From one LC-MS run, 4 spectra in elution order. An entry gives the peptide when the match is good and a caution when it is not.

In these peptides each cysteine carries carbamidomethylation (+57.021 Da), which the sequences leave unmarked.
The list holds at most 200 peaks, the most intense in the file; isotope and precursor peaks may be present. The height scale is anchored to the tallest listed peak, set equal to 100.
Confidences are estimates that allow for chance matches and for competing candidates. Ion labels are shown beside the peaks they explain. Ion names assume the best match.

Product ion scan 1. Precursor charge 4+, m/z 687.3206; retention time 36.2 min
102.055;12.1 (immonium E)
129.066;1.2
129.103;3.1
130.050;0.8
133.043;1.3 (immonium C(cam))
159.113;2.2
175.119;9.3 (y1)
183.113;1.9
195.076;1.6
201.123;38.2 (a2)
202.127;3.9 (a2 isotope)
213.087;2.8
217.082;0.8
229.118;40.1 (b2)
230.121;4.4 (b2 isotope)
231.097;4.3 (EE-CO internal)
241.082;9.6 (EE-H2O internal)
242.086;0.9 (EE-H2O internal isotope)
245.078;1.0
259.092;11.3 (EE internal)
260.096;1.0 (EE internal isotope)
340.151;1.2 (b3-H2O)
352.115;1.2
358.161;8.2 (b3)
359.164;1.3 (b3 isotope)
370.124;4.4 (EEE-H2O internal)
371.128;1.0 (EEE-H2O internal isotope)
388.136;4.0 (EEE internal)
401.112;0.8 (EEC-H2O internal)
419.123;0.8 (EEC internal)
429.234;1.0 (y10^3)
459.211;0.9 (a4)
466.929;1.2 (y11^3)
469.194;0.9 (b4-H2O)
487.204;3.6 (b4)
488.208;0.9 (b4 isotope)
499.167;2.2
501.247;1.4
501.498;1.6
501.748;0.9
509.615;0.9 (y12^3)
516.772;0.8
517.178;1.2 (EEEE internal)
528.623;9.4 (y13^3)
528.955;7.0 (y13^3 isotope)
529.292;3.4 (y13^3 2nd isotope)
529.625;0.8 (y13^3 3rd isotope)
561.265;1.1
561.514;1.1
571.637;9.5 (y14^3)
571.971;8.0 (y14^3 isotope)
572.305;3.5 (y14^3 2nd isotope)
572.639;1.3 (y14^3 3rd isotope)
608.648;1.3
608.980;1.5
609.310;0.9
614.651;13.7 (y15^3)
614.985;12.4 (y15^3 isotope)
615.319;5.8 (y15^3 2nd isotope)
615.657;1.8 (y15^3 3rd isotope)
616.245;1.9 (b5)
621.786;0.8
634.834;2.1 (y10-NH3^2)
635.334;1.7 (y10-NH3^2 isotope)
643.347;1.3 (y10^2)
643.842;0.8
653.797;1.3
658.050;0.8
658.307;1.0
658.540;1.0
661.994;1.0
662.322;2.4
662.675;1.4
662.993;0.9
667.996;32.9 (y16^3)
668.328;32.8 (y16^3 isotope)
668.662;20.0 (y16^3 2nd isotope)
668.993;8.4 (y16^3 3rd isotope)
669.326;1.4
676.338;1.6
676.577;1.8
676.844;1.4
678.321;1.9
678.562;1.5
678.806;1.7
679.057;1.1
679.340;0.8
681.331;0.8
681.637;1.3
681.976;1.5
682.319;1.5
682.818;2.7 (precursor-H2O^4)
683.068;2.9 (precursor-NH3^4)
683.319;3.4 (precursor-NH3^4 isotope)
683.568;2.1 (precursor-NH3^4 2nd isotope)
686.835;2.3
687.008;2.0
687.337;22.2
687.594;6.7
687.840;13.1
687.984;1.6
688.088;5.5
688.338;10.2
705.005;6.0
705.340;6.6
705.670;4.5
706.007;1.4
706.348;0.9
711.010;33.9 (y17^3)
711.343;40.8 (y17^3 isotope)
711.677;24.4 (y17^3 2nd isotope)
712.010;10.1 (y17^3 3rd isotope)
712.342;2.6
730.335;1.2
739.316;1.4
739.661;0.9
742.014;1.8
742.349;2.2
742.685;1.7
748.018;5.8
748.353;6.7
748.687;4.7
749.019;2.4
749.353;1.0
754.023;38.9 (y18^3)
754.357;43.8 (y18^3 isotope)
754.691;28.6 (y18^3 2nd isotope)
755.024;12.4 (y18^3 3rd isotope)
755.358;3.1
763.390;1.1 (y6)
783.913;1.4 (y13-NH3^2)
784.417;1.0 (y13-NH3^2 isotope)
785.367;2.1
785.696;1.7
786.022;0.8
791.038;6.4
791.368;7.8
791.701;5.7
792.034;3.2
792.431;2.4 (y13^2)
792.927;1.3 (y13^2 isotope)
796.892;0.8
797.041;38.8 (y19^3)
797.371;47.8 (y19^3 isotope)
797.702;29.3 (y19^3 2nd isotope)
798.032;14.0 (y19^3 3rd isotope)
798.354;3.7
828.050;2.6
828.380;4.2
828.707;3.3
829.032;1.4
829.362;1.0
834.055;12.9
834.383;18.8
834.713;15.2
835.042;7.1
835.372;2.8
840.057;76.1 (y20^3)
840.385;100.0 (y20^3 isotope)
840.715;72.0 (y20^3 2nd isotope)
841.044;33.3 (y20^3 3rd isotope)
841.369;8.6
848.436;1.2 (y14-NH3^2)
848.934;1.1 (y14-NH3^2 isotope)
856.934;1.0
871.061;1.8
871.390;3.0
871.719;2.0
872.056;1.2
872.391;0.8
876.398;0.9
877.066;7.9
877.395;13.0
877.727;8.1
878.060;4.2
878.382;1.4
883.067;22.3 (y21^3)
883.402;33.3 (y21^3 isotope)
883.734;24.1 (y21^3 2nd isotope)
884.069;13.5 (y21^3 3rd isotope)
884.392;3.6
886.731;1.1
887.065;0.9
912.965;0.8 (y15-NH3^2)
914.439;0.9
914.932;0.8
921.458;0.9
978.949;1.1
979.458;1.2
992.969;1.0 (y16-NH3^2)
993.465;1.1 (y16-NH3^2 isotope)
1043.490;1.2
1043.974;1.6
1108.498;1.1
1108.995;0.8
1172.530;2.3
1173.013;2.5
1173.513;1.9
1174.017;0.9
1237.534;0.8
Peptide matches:
* VEEEEECEEGQIP(ox)RPRPQHPER (prob. 0.30)
* VEEEEECEEGQIPRP(ox)RPQHPER (prob. 0.30)
* VEEEEECEEGQIPRPRPQHP(ox)ER (prob. 0.05)
* other (prob. 0.35)
The fragments leave the site open.
Precursor neutral mass: 2745.253 Da

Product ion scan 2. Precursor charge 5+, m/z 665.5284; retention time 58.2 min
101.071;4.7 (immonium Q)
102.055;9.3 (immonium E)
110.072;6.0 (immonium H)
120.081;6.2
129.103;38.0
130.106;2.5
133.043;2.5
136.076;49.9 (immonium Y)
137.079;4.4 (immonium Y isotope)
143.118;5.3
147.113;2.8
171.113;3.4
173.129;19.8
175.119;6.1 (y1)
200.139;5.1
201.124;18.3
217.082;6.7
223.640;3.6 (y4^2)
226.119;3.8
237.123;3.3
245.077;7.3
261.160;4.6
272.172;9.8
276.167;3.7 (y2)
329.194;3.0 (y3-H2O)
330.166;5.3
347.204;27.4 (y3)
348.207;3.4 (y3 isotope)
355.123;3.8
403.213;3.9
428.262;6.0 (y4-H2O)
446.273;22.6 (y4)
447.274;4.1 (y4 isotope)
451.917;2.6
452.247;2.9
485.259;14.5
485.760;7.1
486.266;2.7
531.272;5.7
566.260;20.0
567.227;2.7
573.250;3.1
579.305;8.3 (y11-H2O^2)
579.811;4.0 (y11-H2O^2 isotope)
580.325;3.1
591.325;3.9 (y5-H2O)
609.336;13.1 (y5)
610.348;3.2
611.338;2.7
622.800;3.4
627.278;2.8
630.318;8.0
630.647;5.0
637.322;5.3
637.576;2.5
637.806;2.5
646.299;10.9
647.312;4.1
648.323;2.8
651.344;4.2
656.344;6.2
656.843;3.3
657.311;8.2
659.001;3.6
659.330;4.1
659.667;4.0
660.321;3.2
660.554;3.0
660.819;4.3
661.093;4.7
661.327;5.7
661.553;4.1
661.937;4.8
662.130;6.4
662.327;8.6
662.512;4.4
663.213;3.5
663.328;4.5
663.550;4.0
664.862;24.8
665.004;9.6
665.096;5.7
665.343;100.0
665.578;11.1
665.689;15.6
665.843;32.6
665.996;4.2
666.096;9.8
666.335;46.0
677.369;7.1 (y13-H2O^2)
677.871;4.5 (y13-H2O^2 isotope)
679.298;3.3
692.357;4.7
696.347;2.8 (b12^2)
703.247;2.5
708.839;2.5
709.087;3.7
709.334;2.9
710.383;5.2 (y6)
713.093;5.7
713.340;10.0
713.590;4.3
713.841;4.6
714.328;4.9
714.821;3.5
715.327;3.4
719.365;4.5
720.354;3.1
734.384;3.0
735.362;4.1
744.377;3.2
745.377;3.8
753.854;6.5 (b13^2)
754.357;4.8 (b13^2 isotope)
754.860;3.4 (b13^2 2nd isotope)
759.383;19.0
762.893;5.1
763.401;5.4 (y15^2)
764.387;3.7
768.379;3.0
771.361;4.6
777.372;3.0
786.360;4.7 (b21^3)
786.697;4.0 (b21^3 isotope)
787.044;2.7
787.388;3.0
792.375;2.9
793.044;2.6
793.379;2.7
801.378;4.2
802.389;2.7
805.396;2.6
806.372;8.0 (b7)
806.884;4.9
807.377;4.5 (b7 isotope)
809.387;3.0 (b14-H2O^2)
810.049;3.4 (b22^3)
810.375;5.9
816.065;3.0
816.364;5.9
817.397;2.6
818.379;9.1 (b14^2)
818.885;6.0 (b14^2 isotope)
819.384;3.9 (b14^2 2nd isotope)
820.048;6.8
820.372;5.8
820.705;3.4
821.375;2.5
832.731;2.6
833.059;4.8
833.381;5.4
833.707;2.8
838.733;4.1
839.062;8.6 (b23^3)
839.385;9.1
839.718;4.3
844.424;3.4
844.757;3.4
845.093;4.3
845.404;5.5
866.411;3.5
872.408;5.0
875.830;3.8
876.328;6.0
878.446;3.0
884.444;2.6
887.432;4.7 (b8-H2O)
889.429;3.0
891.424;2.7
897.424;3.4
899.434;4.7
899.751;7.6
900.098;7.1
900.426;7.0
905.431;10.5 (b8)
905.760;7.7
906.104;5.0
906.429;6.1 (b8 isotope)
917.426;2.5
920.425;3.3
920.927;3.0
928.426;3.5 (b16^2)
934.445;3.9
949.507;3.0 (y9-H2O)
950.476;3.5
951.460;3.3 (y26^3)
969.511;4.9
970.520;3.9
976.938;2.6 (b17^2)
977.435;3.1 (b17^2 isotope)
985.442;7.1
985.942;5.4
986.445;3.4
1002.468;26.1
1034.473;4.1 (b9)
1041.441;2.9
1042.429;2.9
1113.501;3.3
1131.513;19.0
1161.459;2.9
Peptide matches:
* KVDEYGNVEKQTDEYGN(-nh3)PVHAASVTYVATR (prob. 0.25)
* other (prob. 0.75)
Precursor neutral mass: 3322.606 Da

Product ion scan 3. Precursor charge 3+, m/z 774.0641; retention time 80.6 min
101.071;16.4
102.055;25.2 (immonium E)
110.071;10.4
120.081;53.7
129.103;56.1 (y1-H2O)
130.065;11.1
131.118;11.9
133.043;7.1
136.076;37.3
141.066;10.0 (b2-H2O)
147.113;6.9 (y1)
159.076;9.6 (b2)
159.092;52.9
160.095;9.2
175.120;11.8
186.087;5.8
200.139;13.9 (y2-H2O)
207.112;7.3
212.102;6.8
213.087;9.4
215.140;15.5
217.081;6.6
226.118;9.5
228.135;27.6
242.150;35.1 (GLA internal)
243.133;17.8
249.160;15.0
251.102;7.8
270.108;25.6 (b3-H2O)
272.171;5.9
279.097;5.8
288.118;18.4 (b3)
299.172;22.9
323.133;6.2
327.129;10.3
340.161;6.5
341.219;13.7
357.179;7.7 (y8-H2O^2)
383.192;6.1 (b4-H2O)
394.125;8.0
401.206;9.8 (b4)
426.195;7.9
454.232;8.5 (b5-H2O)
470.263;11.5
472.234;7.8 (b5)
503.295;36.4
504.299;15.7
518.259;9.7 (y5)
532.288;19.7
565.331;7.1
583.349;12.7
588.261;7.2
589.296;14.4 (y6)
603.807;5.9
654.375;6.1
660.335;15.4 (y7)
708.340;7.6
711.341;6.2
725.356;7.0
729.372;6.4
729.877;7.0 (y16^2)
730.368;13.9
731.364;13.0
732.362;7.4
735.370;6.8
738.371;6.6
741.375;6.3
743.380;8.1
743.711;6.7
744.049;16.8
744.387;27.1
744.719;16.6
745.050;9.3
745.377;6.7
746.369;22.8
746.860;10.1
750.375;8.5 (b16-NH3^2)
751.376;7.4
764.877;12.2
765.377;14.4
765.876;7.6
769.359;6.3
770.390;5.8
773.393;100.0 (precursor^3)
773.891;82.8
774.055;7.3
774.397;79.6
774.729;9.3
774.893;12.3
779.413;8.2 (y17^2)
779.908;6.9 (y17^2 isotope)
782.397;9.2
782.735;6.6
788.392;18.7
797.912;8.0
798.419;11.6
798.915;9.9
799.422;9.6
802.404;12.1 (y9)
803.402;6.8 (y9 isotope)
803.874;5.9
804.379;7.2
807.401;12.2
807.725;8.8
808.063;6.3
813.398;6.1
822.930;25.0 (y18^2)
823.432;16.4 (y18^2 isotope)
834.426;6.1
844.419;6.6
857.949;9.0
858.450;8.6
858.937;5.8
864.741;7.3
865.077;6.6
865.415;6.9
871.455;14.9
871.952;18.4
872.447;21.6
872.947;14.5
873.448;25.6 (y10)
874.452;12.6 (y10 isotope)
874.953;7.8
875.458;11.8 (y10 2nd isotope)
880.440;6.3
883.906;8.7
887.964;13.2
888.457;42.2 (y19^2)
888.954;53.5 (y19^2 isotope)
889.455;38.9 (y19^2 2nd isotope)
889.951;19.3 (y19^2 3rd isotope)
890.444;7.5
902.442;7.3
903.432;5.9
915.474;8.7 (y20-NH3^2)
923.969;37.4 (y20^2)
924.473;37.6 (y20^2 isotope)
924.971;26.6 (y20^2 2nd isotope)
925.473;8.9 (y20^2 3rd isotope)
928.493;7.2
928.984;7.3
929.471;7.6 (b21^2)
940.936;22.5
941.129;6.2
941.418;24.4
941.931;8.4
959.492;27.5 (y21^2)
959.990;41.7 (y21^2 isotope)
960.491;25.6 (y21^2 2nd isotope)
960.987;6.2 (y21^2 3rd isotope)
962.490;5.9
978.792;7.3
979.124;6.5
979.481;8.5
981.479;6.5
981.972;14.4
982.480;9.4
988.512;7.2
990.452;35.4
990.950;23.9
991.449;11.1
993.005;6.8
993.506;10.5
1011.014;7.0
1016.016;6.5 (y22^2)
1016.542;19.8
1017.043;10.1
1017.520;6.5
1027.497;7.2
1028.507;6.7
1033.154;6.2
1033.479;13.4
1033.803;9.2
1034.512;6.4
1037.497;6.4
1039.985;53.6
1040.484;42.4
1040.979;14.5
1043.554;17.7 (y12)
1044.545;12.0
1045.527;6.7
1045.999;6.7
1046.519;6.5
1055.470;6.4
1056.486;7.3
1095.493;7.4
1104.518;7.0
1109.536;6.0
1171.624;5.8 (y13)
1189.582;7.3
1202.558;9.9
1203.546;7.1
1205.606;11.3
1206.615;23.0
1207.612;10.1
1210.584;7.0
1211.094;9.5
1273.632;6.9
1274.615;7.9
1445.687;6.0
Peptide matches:
* ASELAAMSVDTAKGLAAAAAGENAK via the M+2 peak (prob. 0.99)
Modifications: none; Precursor neutral mass: 2319.170 Da (M+2 peak); Order taken from the database: A1-S2, D10-A12, G14-L15, E22-A24

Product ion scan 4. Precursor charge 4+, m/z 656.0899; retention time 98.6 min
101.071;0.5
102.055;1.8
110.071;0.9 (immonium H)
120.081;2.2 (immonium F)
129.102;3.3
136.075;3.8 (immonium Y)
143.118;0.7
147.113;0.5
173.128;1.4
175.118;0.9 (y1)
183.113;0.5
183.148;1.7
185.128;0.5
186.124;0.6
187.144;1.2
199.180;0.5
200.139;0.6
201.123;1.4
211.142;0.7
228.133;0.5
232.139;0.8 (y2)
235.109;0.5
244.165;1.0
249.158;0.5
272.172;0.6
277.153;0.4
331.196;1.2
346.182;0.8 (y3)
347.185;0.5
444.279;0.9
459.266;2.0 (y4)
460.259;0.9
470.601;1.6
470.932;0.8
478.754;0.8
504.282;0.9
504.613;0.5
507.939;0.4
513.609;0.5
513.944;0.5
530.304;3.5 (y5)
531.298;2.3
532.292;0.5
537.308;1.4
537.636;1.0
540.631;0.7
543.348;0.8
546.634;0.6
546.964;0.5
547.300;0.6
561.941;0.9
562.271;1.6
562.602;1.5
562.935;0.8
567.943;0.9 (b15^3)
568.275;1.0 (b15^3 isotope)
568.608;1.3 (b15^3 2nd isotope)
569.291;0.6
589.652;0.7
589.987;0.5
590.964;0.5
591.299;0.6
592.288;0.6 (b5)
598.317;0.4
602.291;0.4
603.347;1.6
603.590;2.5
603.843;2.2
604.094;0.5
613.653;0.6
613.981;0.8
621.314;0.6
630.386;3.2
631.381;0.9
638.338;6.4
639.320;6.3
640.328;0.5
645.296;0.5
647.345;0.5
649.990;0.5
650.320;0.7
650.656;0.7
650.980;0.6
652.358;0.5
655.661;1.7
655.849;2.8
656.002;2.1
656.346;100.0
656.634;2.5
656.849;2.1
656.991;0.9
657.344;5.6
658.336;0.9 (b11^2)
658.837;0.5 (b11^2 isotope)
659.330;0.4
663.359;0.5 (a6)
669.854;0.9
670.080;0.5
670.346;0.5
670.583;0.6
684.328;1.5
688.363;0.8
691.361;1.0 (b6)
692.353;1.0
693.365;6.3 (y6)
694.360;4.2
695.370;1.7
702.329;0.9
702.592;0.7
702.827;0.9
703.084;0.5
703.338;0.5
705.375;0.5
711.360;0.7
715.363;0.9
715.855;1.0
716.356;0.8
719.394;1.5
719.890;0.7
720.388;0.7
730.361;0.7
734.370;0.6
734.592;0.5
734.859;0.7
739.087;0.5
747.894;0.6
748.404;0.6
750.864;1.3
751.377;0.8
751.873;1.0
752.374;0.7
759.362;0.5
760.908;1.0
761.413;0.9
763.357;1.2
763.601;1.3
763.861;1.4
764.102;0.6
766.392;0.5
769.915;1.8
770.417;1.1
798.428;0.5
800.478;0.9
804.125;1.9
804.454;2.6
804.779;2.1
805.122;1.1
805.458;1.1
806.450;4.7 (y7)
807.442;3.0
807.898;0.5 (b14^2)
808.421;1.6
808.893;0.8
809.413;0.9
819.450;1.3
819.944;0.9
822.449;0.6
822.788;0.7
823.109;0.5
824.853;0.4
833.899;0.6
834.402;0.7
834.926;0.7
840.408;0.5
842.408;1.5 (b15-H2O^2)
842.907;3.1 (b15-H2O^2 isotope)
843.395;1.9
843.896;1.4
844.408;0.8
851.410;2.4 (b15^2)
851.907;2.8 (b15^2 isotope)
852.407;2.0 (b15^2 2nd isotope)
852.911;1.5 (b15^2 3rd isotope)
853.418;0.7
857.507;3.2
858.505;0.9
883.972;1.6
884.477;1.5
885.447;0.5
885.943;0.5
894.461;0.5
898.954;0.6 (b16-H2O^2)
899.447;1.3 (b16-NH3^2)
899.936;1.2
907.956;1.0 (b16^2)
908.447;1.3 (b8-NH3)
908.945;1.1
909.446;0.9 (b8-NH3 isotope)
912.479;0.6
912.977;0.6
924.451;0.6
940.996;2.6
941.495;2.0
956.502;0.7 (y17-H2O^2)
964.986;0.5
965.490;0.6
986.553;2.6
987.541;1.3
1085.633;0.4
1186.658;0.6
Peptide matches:
* KNAMFVPHYNLNANSIIYALNGR via the M+1 peak (prob. 0.35)
* KNAMFVPHYNLNAN(deam)SIIYALNGR (prob. 0.20)
* KNAMFVPHYNLN(deam)ANSIIYALNGR (prob. 0.20)
* KNAMFVPHYN(deam)LNANSIIYALNGR (prob. 0.05)
* other (prob. 0.20)
Precursor neutral mass: 2620.330 Da (M+1 peak)

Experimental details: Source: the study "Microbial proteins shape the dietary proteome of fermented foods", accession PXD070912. Sample details: material: tempeh; extract: SDS lysate, S-Trap tryptic peptides. Protease: trypsin. Fragment spectra were generated by HCD and measured on Orbitrap Exploris 480.